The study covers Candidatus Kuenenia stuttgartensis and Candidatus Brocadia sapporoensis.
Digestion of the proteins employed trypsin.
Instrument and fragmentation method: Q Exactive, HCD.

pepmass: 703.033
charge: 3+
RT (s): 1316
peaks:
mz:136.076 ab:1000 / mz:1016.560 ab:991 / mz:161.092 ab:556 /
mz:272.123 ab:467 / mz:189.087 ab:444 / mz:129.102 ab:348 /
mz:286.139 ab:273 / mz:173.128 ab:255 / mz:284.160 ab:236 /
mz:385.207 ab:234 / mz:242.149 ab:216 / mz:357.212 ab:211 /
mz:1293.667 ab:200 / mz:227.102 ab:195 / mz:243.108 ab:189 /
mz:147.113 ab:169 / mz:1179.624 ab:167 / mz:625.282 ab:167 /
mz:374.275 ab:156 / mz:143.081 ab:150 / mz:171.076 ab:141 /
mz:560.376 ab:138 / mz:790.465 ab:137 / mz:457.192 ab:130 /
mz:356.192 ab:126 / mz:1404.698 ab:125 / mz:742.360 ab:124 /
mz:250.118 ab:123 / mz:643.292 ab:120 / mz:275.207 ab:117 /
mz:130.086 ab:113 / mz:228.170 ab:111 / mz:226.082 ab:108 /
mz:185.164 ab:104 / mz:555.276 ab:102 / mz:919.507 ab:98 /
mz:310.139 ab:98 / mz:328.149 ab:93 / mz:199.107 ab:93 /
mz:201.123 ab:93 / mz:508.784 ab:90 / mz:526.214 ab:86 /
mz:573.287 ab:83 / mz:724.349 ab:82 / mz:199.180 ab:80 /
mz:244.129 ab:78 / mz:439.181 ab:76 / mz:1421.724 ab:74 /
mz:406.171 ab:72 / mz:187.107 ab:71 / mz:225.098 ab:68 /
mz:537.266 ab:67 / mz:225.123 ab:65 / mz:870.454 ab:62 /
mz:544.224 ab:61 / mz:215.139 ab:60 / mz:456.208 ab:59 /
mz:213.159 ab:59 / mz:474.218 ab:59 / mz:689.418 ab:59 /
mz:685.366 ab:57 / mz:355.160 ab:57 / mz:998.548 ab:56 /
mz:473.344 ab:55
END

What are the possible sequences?
TSIGDVIQNYPETESVVKK (0.99)

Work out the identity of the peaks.
147.11 [y1], 275.21 [y2], 374.28 [y3], 473.34 [y4], 560.38 [y5], 689.42 [y6], 790.47 [y7], 919.51 [y8], 1016.56 [y9], 508.78 [y9^2], 1179.62 [y10], 1293.67 [y11], 1421.72 [y12], 189.09 [b2], 474.22 [b5], 573.29 [b6], 129.10 [y1-H2O], 130.09 [y1-NH3], 998.55 [y9-H2O], 1404.70 [y12-NH3], 171.08 [b2-H2O], 284.16 [b3-H2O], 456.21 [b5-H2O], 555.28 [b6-H2O], 161.09 [a2], 173.13 [int(SI-CO)], 185.16 [int(VI-CO)], 187.11 [int(SV)], 199.11 [int(PE-CO)], 201.12 [int(SI)], 213.16 [int(VI)], 227.10 [int(PE)], 228.17 [int(VK)], 242.15 [int(IQ)], 243.11 [int(QN)], 272.12 [int(GDV)], 286.14 [int(IGD)], 310.14 [int(PET-H2O)], 328.15 [int(PET)], 356.19 [int(IQN)], 385.21 [int(IGDV)], 406.17 [int(QNY)], 457.19 [int(PETE)], 544.22 [int(PETES)], 643.29 [int(PETESV)], 136.08 [imm Y]